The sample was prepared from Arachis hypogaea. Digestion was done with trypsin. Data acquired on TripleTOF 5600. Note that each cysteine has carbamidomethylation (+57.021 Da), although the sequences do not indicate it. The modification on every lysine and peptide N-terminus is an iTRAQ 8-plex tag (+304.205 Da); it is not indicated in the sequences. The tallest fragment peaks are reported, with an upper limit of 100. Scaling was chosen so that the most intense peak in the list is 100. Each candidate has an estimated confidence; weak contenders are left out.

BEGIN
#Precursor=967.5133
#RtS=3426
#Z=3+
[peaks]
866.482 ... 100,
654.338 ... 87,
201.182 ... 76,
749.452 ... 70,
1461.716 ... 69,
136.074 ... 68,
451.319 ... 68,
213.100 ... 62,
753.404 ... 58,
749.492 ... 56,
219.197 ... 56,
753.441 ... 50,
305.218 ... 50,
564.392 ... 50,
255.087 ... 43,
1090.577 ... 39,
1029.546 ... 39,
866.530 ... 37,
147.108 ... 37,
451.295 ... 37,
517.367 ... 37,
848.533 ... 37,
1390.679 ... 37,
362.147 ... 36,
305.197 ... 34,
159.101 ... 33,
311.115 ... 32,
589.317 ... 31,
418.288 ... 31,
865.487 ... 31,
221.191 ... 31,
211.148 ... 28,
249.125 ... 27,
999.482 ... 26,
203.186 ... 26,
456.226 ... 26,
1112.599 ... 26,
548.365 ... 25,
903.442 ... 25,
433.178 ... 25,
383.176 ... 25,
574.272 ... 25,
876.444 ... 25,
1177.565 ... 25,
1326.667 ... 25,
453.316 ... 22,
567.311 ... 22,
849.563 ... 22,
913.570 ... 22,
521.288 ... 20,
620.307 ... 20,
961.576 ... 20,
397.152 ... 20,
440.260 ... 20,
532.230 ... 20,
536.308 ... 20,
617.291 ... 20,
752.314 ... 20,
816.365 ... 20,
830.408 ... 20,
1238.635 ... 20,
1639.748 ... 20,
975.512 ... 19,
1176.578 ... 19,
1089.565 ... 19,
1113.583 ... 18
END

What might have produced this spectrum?
GYEVLYM[Oxidation]VDAIDEYAVGQLK, very high

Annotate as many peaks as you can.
{"136.07": "immonium Y", "451.32": "y1", "564.39": "y2", "654.34": "b3", "749.49": "y4", "753.40": "b4", "848.53": "y5", "866.48": "b5", "1029.55": "b6", "1176.58": "b7", "1390.68": "b9", "1461.72": "b10"}

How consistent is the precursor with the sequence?
The m/z calculates to 967.5119, so the error is +1.4 ppm.

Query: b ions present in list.
b3, b4, b5, b6, b7, b9 and b10.

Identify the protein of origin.
Histidine kinase/HSP90-like ATPase domain-containing protein (Ahy_A07g031110, A0A445C2X2), residues 486 to 505; it is shared, with other genes numbering 1.

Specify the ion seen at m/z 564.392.
At m/z 564.392: y2, corresponding to the last 2 residues (LK), charge 1+.